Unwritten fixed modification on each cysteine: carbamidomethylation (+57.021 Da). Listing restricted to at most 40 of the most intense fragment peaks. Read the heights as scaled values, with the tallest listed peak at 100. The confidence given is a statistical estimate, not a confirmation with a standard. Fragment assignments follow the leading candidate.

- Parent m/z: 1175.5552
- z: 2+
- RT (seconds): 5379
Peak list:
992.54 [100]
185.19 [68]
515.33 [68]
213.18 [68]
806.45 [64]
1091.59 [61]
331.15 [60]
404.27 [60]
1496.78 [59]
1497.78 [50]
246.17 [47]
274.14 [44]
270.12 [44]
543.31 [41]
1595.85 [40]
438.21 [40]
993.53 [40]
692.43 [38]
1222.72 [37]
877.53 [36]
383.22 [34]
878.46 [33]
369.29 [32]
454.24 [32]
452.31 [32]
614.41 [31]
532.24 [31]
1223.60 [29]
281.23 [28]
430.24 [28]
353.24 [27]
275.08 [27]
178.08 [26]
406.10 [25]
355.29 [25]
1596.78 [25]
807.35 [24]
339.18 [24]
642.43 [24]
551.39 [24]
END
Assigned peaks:
992.54	y9
185.19	a2
213.18	b2
806.45	y7
1091.59	y10
404.27	y4
1496.78	y13
1497.78	y13 isotope
1595.85	y14
993.53	y9 isotope
692.43	y6
1222.72	y11
877.53	y8
369.29	b4
532.24	y5
1223.60	y11 isotope
1596.78	y14 isotope
807.35	y7 isotope
642.43	b6
Matches:
* VLVGLCIVNCMVDANCQAGEK, confident
Molecular formula: C96H164N28O32S4
Calculated mass: 2349.0949 Da
Mass error: +0.4 ppm
Share of listed intensity explained: 54%
Order not fixed by the main ion series: V1-L2, V3-G4, L5-C6, N9-C10, A18-K21

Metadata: Peptides were produced with trypsin as the protease. Which fragmentation method? HCD. Low-resolution MS/MS; allow 0.5 m/z on fragment masses.